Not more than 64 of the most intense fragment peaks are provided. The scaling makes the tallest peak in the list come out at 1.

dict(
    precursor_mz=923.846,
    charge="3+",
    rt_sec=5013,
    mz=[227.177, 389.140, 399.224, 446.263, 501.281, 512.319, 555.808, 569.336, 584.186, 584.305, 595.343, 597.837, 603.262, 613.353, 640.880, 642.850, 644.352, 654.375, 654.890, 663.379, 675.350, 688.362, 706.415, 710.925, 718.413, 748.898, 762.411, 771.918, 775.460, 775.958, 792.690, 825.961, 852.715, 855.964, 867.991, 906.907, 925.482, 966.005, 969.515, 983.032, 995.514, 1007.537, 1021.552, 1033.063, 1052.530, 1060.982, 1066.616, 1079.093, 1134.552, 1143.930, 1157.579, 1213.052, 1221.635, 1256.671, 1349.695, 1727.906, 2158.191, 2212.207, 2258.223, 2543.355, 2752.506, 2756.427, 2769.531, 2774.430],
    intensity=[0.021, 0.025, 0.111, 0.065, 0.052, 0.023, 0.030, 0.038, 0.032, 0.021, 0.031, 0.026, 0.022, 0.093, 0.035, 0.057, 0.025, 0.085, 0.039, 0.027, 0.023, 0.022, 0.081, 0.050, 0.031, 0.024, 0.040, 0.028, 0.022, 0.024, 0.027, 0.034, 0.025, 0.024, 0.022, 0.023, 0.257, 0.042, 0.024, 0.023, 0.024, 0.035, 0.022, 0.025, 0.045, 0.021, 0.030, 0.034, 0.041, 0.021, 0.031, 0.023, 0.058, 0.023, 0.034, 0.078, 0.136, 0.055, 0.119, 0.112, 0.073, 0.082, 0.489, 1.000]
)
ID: ILGDITPEKVQILQDVDSVFIEGLK (prob. 99%)
Modifications: none
Formula: C126H209N29O40
Calculated monoisotopic mass: 2768.5212 Da
Share of listed intensity explained: 36%
Backbone bonds with an ion: 13 of 24
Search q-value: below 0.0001
Protein's organism: Flavobacterium johnsoniae
Ions assigned:
227.177 b2
399.224 b4
446.263 y4
595.343 b6-H2O
597.837 b11++
613.353 b6
654.375 b12++
675.350 y12++
706.415 y6
710.925 b13++
983.032 b18++
1007.537 y9
1021.552 y18-H2O++
1066.616 b10
1079.093 y19++
1221.635 y11
1349.695 y12
2258.223 y20
2543.355 y23
2769.531 precursor

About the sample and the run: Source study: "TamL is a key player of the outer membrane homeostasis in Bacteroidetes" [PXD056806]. Material from Flavobacterium johnsoniae was analysed. Sample details: medium: CYE medium. Digestion protease: trypsin. Data acquired on timsTOF Pro.